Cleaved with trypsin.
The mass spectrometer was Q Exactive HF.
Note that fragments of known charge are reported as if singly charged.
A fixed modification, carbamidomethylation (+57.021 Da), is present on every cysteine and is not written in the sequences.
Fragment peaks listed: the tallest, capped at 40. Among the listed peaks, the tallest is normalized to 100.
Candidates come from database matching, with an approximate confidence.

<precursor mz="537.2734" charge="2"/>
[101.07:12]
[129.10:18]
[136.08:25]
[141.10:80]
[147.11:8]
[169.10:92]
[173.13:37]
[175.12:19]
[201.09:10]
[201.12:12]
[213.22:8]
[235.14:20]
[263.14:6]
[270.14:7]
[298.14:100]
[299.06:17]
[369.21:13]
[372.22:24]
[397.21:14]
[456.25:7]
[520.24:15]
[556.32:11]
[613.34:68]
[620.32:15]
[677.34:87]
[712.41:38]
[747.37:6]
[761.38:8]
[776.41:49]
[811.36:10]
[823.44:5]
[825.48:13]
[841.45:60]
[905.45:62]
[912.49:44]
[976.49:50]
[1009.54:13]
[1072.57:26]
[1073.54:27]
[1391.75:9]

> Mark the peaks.
175.12 y1; 620.32 y5; 677.34 y6; 776.41 y7; 905.45 y8; 976.49 y9; 169.10 b2; 298.14 b3; 397.21 b4; 556.32 y5-CH4SO; 613.34 y6-CH4SO; 712.41 y7-CH4SO; 841.45 y8-CH4SO; 912.49 y9-CH4SO; 141.10 a2; 270.14 a3; 369.21 a4; 1073.54 precursor; 201.09 int(AE); 101.07 Q immonium

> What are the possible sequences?
PAEVGGM[Oxidation]QLR (0.99)